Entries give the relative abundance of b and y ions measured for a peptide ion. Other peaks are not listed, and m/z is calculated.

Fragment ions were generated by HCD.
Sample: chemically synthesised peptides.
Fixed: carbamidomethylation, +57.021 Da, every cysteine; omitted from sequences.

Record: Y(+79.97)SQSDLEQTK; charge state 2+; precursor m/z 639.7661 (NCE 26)
147.113: 8 = y1
248.160: 21 = y2
331.069: 26 = b2
376.219: 19 = y3
459.128: 28 = b3
474.735: 20 = y8 2+
505.262: 29 = y4
518.251: 9 = y9 2+
546.160: 11 = b4
618.346: 26 = y5
661.187: 6 = b5
733.373: 36 = y6
774.271: 5 = b6
820.405: 100 = y7
903.313: 5 = b7
948.463: 21 = y8
1031.372: 3 = b8
1035.495: 8 = y9
1132.419: 2 = b9

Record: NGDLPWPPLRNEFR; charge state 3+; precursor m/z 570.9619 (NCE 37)
172.072: 34 = b2
175.119: 19 = y1
283.140: 7 = y4 2+
287.099: 37 = b3
322.187: 35 = y2
466.259: 5 = y7 2+
514.785: 87 = y8 2+
565.273: 2 = y4
607.825: 22 = y9 2+
656.352: 100 = y10 2+
712.893: 31 = y11 2+
770.407: 7 = y12 2+
798.918: 5 = y13 2+
931.511: 4 = y7
990.504: 8 = b9
1028.564: 9 = y8

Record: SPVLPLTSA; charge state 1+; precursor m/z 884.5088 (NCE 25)
278.135: 5 = y3
284.160: 20 = b3
397.245: 25 = b4
488.271: 100 = y5
494.297: 5 = b5
601.356: 17 = y6
607.381: 12 = b6
708.429: 15 = b7
795.461: 7 = b8

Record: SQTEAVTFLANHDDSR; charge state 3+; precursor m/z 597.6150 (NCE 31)
175.119: 5 = y1
216.098: 99 = b2
262.151: 100 = y2
315.136: 7 = y5 2+
317.146: 15 = b3
372.157: 5 = y6 2+
377.178: 13 = y3
407.676: 9 = y7 2+
446.188: 2 = b4
464.218: 17 = y8 2+
492.205: 14 = y4
517.225: 2 = b5
537.752: 22 = y9 2+
588.276: 55 = y10 2+
629.264: 25 = y5
637.810: 30 = y11 2+
673.328: 35 = y12 2+
737.850: 20 = y13 2+
743.307: 38 = y6
788.374: 37 = y14 2+
814.344: 67 = y7
927.428: 39 = y8
1074.496: 30 = y9
1175.544: 43 = y10
1274.612: 6 = y11
1345.650: 4 = y12

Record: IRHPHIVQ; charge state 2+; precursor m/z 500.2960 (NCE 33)
147.076: 39 = y1
246.145: 27 = y2
270.192: 11 = b2
321.185: 100 = b5 2+
377.727: 53 = b6 2+
407.251: 30 = b3
427.261: 19 = b7 2+
496.288: 8 = y4
593.341: 9 = y5
641.363: 54 = b5
754.447: 24 = b6
853.516: 11 = b7

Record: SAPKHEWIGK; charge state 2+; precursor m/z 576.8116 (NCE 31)
147.113: 11 = y1
159.076: 7 = b2
204.134: 30 = y2
317.218: 8 = y3
385.203: 3 = y6 2+
418.706: 3 = b7 2+
449.251: 5 = y7 2+
475.248: 1 = b8 2+
497.777: 100 = y8 2+
503.298: 10 = y4
533.296: 10 = y9 2+
632.340: 10 = y5
650.326: 7 = b6
769.399: 32 = y6
836.405: 7 = b7
897.494: 7 = y7
949.489: 6 = b8
994.547: 17 = y8
1006.510: 3 = b9

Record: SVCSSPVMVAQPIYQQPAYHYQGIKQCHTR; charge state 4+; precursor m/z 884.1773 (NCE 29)
175.119: 7 = y1
187.108: 14 = b2
347.138: 18 = b3
415.208: 4 = y6 2+
434.170: 4 = b4
521.202: 4 = b5
717.324: 7 = b7
796.727: 21 = y19 3+
829.410: 7 = y6
848.364: 7 = b8
879.928: 57 = y14 2+
943.958: 7 = y15 2+
947.432: 7 = b9
999.515: 21 = y8
1007.987: 18 = y16 2+
1089.519: 39 = y17 2+
1127.574: 7 = y9
1146.061: 7 = y18 2+
1146.528: 21 = b11
1194.587: 100 = y19 2+
1258.616: 7 = y20 2+
1294.135: 21 = y21 2+
1343.669: 4 = y22 2+
1409.189: 7 = y23 2+
1427.696: 7 = y11

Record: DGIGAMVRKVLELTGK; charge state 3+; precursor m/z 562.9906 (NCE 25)
173.056: 2 = b2
204.134: 1 = y2
286.140: 11 = b3
343.161: 3 = b4
414.198: 1 = b5
514.289: 5 = b10 2+
522.332: 1 = y9 2+
547.309: 2 = y5
571.866: 3 = y10 2+
637.387: 8 = y11 2+
660.393: 4 = y6
672.905: 10 = y12 2+
701.416: 100 = y13 2+
757.958: 6 = y14 2+
759.461: 1 = y7

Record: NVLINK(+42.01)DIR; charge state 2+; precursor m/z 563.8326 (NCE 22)
175.119: 4 = y1
214.119: 53 = b2
288.203: 9 = y2
327.203: 41 = b3
403.230: 4 = y3
440.287: 11 = b4
457.277: 31 = y7 2+
506.811: 5 = y8 2+
554.330: 2 = b5
573.336: 5 = y4
687.378: 43 = y5
724.435: 2 = b6
800.462: 61 = y6
839.462: 4 = b7
913.547: 100 = y7
952.546: 2 = b8

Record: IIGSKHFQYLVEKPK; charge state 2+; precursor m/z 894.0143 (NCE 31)
147.113: 7 = y1
227.175: 11 = b2
244.166: 100 = y2
284.197: 6 = b3
371.229: 9 = b4
372.261: 24 = y3
499.324: 10 = b5
501.303: 13 = y4
537.790: 9 = b9 2+
594.332: 11 = b10 2+
600.372: 14 = y5
636.383: 6 = b6
643.866: 8 = b11 2+
644.856: 19 = y10 2+
708.388: 16 = b12 2+
708.904: 17 = y11 2+
713.456: 5 = y6
752.420: 6 = y12 2+
772.435: 25 = b13 2+
780.930: 46 = y13 2+
783.451: 12 = b7
820.962: 8 = b14 2+
837.472: 21 = y14 2+
911.510: 13 = b8
1004.578: 17 = y8
1074.573: 13 = b9
1151.646: 26 = y9
1187.657: 21 = b10
1286.726: 34 = b11
1288.705: 42 = y10
1415.768: 38 = b12
1416.800: 18 = y11
1543.863: 25 = b13
1560.853: 15 = y13

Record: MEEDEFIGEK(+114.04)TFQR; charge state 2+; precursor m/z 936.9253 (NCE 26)
175.119: 7 = y1
261.090: 10 = b2
303.178: 4 = y2
390.133: 5 = b3
450.246: 5 = y3
505.160: 8 = b4
551.294: 11 = y4
634.202: 8 = b5
742.362: 3 = y11 2+
781.271: 20 = b6
793.432: 14 = y5
806.884: 10 = y12 2+
871.405: 6 = y13 2+
894.355: 13 = b7
922.474: 10 = y6
951.376: 3 = b8
979.496: 100 = y7
1092.580: 34 = y8
1239.648: 20 = y9
1322.557: 4 = b10
1368.691: 4 = y10
1483.718: 6 = y11

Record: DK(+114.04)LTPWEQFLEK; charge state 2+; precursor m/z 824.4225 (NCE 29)
147.113: 3 = y1
276.155: 3 = y2
358.172: 17 = b2
389.239: 4 = y3
471.256: 25 = b3
536.308: 8 = y4
538.774: 2 = y8 2+
572.304: 24 = b4
664.366: 7 = y5
766.909: 4 = y11 2+
793.409: 8 = y6
979.488: 5 = y7
1076.541: 100 = y8
1177.589: 44 = y9
1259.605: 1 = b9
1290.673: 26 = y10
1372.690: 2 = b10

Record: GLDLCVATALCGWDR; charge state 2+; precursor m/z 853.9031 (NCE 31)
171.113: 13 = b2
175.119: 22 = y1
286.140: 57 = b3
290.146: 7 = y2
399.224: 12 = b4
476.225: 2 = y3
533.247: 17 = y4
559.254: 12 = b5
658.323: 2 = b6
693.277: 25 = y5
729.360: 2 = b7
806.361: 29 = y6
830.408: 2 = b8
877.398: 33 = y7
978.446: 55 = y8
1049.483: 100 = y9
1148.552: 44 = y10
1308.582: 38 = y11
1421.666: 2 = y12

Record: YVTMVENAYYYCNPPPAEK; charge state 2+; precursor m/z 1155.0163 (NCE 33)
263.139: 15 = b2
276.155: 2 = y2
364.187: 27 = b3
444.245: 14 = y4
495.227: 6 = b4
541.298: 33 = y5
594.296: 2 = b5
638.351: 100 = y6
752.394: 8 = y7
908.418: 5 = b8
912.424: 9 = y8
1075.488: 17 = y9
1238.551: 17 = y10
1401.614: 10 = y11